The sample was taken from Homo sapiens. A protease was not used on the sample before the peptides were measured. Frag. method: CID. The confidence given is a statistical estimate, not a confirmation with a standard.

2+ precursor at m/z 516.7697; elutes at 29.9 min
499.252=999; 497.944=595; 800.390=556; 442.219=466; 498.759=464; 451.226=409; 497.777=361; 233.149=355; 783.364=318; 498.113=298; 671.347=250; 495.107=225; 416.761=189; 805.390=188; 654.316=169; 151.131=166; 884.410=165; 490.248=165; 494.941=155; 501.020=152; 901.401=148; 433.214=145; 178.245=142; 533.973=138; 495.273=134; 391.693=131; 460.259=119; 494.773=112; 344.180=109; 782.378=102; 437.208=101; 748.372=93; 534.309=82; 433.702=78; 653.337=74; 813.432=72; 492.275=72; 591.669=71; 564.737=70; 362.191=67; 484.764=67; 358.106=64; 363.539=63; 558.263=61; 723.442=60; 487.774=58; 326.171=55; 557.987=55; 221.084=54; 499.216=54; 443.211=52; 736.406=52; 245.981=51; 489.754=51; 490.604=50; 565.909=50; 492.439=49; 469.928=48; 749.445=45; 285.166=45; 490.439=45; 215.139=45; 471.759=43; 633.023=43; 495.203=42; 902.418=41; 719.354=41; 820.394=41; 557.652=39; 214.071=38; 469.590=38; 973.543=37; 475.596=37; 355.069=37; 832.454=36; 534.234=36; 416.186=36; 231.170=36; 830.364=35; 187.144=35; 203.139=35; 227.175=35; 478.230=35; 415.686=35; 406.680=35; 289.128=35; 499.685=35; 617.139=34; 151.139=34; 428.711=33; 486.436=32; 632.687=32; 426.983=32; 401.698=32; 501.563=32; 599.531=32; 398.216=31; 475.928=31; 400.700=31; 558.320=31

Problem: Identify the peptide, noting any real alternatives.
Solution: QREGSIETL (confidence 99%)

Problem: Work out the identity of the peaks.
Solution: 215.139 -> y2-H2O+, 233.149 -> y2+, 285.166 -> b2+, 344.180 -> y3-H2O+, 362.191 -> y3+, 391.693 -> b7-H2O++, 400.700 -> b7++, 442.219 -> b8-H2O++, 451.226 -> b8++, 558.263 -> b5+, 653.337 -> b6-H2O+, 654.316 -> b6-NH3+, 671.347 -> b6+, 748.372 -> y7+, 782.378 -> b7-H2O+, 783.364 -> b7-NH3+, 800.390 -> b7+, 884.410 -> b8-NH3+